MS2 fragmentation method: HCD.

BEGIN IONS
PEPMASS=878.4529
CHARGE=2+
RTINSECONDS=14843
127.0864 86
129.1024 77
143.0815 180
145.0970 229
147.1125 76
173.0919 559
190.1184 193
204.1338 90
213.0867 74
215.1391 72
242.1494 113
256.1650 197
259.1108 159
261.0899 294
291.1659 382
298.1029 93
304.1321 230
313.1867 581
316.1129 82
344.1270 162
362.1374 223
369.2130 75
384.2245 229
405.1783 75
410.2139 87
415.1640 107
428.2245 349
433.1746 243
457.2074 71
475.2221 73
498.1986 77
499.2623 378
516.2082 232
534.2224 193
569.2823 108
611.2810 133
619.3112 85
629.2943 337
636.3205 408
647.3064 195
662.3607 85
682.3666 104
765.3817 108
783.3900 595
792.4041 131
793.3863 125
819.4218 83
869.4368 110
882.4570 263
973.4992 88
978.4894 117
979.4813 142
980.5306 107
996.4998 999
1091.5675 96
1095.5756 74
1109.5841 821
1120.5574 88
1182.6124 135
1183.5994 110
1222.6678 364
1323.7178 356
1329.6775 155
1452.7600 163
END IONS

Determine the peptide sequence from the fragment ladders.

The precursor has m/z 878.4529 and charge 2+, which gives a neutral mass of 1754.891 Da.

y series, read from the C-terminus, starting from water plus a proton (19.018):
y1 147.1125: +128.0947 = K
y2 204.1338: +57.0213 = G
y3 291.1659: +87.0321 = S
y4 428.2245: +137.0586 = H
y5 499.2623: +71.0378 = A
y6 636.3205: +137.0582 = H
y7 783.3900: +147.0695 = F
y8 882.4570: +99.0670 = V
y9 996.4998: +114.0428 = N
y10 1109.5841: +113.0843 = L/I
y11 1222.6678: +113.0837 = L/I
y12 1323.7178: +101.0500 = T
y13 1452.7600: +129.0422 = E
Whole peptide (MH+) minus the last y ion: 303.14 = a gap, perhaps M(+15.99) + R

The b series is read from the N-terminus and starts from a proton (1.007):
b2 173.0919: +172.0846 = a gap, perhaps A + T
b3 304.1321: +131.0402 = M
b4 433.1746: +129.0425 = E
b5 534.2224: +101.0478 = T
b6 647.3064: +113.0840 = L/I
b 973.4992: +326.1928 = unidentified residues

Together the steps give (172.0846 Da)METLLNVFHAHSGK, with each open stretch written as its mass. Leu and Ile weigh the same, so both are written L.

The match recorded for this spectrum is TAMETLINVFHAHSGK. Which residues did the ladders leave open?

172.0846: TA, 172.085 by calculation
The peptide's calculated mass is 1754.877 Da.

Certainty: probable
Fragment ions: 147.1125 y1, 204.1338 y2, 291.1659 y3, 428.2245 y4, 499.2623 y5, 636.3205 y6, 783.3900 y7, 882.4570 y8, 996.4998 y9, 1109.5841 y10, 1222.6678 y11, 1323.7178 y12, 662.3607 y12^2, 1452.7600 y13, 792.4041 y14^2, 173.0919 b2, 304.1321 b3, 433.1746 b4, 534.2224 b5, 647.3064 b6, 973.4992 b9, 129.1024 y1-18, 410.2139 y4-18, 765.3817 y7-18, 978.4894 y9-18, 979.4813 y9-17, 1091.5675 y10-18, 415.1640 b4-18, 516.2082 b5-18, 629.2943 b6-18, 145.0970 a2, 405.1783 a4, 619.3112 a6, 869.4368 p-18^2, 215.1391 internal TL, 261.0899 internal ME, 344.1270 internal MET-18, 362.1374 internal MET, 475.2221 internal METL